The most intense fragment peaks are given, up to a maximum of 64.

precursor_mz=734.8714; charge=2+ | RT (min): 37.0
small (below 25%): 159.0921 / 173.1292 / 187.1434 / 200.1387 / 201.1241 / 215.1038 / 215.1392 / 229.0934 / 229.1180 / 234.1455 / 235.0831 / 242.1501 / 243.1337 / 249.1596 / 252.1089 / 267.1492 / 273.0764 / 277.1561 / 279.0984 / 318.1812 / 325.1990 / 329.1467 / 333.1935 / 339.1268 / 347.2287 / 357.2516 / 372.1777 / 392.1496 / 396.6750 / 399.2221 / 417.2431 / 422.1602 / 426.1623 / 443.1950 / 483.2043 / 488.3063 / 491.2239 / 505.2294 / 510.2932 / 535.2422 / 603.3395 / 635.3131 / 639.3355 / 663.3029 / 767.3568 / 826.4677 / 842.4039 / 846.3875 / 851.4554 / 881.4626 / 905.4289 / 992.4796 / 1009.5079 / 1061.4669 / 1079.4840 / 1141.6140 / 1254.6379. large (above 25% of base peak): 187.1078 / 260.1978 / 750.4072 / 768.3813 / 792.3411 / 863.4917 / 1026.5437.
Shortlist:
  DVNNYLFDEVIK, probability 0.99
Error: +2.5 ppm
Share of listed intensity explained: 41%
Bond coverage: 8 of 11
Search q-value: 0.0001
Precursor neutral mass: 1467.728 Da
Order not shown by the fragments: D1-V2, E9-V10, I11-K12
Fragment assignments: 187.1078 [a2], 215.1038 [b2], 260.1978 [y2], 329.1467 [b3], 392.1496 [int(FDE)], 426.1623 [b4-NH3], 443.1950 [b4], 488.3063 [y4], 491.2239 [int(VNNY)], 505.2294 [int(LFDE)], 603.3395 [y5], 750.4072 [y6], 863.4917 [y7], 1026.5437 [y8], 1254.6379 [y10]
Further peaks fit a co-eluting peptide: NHPWQEISSLQLEEYLSK (3+, m/z 734.37): 234.1455 [y2], 252.1089 [b2], 347.2287 [y3], 510.2932 [y4], 535.2422 [b4], 639.3355 [y5], 663.3029 [b5], 768.3813 [y6], 792.3411 [b6], 881.4626 [y7], 905.4289 [b7]

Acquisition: Recorded for this sample: organism: Plasmodium falciparum; strain: NF54; extract: streptavidin pull-down of biotinylated proteins; method: nanoLC-MS/MS Orbitrap Exploris 480 DDA positive mode. The digestion used trypsin. Fragmentation used: HCD.